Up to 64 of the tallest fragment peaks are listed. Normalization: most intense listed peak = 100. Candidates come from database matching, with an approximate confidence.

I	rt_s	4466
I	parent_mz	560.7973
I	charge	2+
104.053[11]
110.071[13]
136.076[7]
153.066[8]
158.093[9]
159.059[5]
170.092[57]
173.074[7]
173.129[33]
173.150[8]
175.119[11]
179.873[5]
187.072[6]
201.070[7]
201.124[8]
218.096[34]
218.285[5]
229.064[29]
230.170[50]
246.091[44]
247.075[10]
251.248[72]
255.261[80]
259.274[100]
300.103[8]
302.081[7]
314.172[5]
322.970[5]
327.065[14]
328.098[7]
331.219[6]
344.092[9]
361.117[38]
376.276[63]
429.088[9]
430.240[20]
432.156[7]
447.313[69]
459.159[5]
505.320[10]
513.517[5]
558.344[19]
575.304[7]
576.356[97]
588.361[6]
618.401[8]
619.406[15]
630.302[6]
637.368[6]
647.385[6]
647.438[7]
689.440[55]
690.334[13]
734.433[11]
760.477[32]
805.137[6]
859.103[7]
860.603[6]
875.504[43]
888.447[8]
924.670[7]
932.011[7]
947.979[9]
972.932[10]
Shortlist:
1. NMDALEAK[+229.1629] [0.99]
Mods: a TMT 6/10/11-plex tag on K8; Molecular formula: C44[13C]4H82N11[15N]O16S; Theoretical neutral mass: 1119.5797 Da; Precursor error: +0.3 ppm; Explained intensity: 48%; Backbone bonds with an ion: 6 of 7; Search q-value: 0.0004; Protein match: Receptor-interacting serine/threonine-protein kinase 5 (MGAL_10B022199, A0A8B6D3Z5); Neutral mass: 1119.580 Da; Order not shown by the fragments: N1-M2
Fragment annotation: 104.053 immonium M | 187.072 internal DA | 218.096 a(2) | 229.064 b(2)-NH3 | 230.170 tag ion | 246.091 b(2) | 247.075 internal MD | 314.172 internal ALE | 344.092 b(3)-NH3 | 361.117 b(3) | 376.276 y(1) | 432.156 b(4) | 447.313 y(2) | 558.344 y(3)-H2O | 576.356 y(3) | 689.440 y(4) | 760.477 y(5) | 875.504 y(6)

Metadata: The biological source of the sample is Mytilus galloprovincialis. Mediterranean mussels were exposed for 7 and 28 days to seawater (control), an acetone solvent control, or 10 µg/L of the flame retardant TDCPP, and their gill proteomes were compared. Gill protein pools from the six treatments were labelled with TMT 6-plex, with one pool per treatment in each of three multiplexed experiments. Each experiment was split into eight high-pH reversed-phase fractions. Sample conditions: run type: fraction series; material: gills; mixed conditions: control, solvent control (acetone) and TDCPP 10 µg/L at 7 and 28 days; extract: high pH reversed-phase peptide fraction; fraction: fraction 1. Digest: trypsin. Mass spectrometer: LTQ Orbitrap Elite.